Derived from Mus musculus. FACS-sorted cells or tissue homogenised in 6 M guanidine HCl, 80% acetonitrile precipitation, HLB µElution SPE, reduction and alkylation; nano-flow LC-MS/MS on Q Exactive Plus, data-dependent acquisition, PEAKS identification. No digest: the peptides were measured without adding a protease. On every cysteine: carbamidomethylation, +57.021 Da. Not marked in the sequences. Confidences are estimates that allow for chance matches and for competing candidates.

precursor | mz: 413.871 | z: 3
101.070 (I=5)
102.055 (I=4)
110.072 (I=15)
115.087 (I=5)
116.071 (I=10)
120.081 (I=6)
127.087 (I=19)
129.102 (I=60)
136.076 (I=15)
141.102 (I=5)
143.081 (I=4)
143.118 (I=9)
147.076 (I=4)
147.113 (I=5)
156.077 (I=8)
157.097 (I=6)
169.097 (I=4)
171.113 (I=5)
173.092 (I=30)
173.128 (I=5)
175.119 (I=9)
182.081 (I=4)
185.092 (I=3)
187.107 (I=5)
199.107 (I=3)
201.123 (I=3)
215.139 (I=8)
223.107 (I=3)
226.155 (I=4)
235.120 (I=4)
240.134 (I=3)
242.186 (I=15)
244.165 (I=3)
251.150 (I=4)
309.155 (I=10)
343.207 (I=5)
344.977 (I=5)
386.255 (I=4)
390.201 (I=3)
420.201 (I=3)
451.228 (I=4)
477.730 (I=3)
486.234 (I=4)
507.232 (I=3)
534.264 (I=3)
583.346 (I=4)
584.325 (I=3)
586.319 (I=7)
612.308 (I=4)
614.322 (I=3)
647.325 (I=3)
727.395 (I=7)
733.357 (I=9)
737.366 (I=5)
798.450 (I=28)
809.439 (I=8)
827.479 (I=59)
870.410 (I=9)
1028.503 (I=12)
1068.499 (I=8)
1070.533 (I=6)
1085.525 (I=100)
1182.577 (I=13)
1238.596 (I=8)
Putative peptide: GPGGPRGGPSGGMR (prob. 0.90)
PTMs: none | Monoisotopic mass: 1238.5938 Da | Share of listed intensity explained: 29% | Bond coverage: 6 of 13 | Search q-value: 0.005 | From protein: Ras GTPase-activating protein-binding protein 1 (G3bp1, P97855) | Residues: 428-441 | Taxon: Mus musculus
Ions assigned:
1085.53 y12
127.09 a2
1182.58 y13
1028.50 y11
309.16 internal PGGP
175.12 y1
1068.50 y12-17
420.20 y4
507.23 y5
534.26 y12-18^2+
477.73 y10-17^2+